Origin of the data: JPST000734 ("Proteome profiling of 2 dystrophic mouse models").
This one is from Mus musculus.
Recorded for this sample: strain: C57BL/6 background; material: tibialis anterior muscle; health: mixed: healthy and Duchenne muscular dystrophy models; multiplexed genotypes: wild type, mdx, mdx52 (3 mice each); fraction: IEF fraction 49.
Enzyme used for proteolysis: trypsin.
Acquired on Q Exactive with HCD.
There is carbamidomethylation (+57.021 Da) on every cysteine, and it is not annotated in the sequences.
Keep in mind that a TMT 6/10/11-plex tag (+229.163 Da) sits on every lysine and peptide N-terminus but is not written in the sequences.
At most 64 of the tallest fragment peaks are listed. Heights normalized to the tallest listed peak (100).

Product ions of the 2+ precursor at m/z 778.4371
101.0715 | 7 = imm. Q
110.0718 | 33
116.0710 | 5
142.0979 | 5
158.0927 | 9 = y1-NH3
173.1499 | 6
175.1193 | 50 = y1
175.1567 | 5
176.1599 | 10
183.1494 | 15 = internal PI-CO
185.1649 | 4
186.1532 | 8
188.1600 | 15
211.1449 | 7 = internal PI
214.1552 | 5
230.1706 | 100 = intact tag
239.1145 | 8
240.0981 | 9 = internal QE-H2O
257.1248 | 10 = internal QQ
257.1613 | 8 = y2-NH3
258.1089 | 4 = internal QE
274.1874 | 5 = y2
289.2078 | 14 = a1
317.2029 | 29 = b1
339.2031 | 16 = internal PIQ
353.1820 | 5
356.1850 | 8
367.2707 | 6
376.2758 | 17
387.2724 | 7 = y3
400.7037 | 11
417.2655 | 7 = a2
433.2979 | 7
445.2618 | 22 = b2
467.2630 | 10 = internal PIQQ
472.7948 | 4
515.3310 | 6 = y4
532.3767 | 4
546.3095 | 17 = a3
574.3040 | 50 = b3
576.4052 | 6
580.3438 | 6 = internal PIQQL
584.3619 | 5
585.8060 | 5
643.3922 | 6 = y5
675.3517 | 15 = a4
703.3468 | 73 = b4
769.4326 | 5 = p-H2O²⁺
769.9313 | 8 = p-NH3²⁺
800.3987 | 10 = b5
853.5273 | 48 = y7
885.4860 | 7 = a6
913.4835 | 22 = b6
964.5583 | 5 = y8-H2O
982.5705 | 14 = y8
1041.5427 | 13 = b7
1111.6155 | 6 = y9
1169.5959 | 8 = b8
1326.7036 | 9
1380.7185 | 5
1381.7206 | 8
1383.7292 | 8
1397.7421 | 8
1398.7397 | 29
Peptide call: SQEEPIQQLVR
Confidence: 99%
Formula: C64[13C]4H115N18[15N]O22 | Precursor error: +1.8 ppm | Share of listed intensity explained: 72% | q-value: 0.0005 | Source protein: Probable RNA polymerase II nuclear localization protein SLC7A6OS (Slc7a6os, Q7TPE5) | Residues: 64-74 | Protein's organism: Mus musculus | Neutral mass: 1554.860 Da | Residues whose order the peaks leave open: none